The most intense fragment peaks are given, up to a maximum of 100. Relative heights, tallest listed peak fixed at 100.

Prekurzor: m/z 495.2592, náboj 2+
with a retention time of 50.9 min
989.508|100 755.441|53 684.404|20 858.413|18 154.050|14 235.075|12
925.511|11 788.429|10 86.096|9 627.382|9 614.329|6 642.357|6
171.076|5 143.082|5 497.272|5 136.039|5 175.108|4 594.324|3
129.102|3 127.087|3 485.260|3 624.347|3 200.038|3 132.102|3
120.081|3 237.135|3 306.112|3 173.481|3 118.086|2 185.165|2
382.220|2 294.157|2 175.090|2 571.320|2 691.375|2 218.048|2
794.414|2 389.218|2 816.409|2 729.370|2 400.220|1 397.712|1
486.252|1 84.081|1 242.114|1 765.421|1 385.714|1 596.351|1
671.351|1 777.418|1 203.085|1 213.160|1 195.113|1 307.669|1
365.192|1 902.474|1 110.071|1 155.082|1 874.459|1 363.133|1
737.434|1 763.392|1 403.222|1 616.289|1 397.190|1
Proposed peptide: SM(+15.99)AGPRLEI, 99%
Modified residues: oxidation on M2; Error: +2.7 ppm; Matched intensity: 65%; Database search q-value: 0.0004; Residues the ladder does not order: P5-R6
Explained peaks:
imm(L/I): 86.096
y1: 132.102
b2-CH4SO: 171.076
b2: 235.075
b3-CH4SO: 242.114
b3: 306.112
b4: 363.133
b7(2+): 365.192
int AGPR: 382.220
precursor-H2O(2+): 486.252
b6: 616.289
y5: 627.382
y6: 684.404
b7: 729.370
y7-H2O: 737.434
y7: 755.441
b8-CH4SO: 794.414
b8: 858.413
y8: 902.474
precursor: 989.508
Likely interfering peptide: AMPPPPPQGV, 2+, precursor 495.76. Ions: y1 118.086, y2 175.108, b2 203.085, b4 397.190, y4 400.220, y5 497.272, y6 594.324, y7 691.375, y8 788.429, b8 816.409

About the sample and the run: Sample: Homo sapiens. Sample details: run type: fraction series; strain: SK-N-MC expressing HLA-A*02:01; material: cells; health: Ewing sarcoma; treatment: untreated; extract: HLA class I peptides (bb7.2 immunoprecipitation); fraction: 2. A protease was not used on the sample before the peptides were measured. Instrument = Orbitrap Fusion.